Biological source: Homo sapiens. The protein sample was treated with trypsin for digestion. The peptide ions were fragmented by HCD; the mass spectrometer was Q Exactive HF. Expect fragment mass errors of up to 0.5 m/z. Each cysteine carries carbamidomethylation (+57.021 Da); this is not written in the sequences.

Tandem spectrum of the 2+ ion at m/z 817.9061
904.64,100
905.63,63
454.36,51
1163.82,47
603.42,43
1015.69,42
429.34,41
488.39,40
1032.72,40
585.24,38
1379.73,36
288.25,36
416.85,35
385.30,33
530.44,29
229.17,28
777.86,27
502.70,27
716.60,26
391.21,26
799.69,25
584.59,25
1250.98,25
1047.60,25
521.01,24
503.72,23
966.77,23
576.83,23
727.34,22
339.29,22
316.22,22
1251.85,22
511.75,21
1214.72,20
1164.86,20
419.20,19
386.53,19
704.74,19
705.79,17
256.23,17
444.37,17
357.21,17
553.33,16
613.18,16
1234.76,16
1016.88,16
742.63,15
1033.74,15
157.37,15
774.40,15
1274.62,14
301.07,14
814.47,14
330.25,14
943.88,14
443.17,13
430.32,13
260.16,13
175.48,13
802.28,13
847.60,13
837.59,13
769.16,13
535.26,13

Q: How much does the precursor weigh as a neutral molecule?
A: 1633.798 Da, i.e. (m/z − 1.00728) × 2.

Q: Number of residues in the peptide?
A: Its length is 14 residues.

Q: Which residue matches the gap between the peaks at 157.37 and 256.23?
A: Here the gap is 98.86, a match for valine (V) with its residue mass of 99.07.

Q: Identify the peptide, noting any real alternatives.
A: (+43.01)-IVESMQSTLDAEIR - strong

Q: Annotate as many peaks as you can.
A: b1 157.37 | y1 175.48 | b2 256.23 | y2 288.25 | a3 357.21 | b3 385.30 | a4 444.37 | b4-H2O 454.36 | y4 488.39 | y5 or b5 603.42 | y6 716.60 | y8 904.64 | y8 isotope 905.63 | b9-NH3 or y9-NH3 1015.69 | y9 1032.72 | y9 isotope 1033.74 | y10 1163.82 | y10 isotope 1164.86 | y11 1250.98 | y11 isotope 1251.85 | y12 1379.73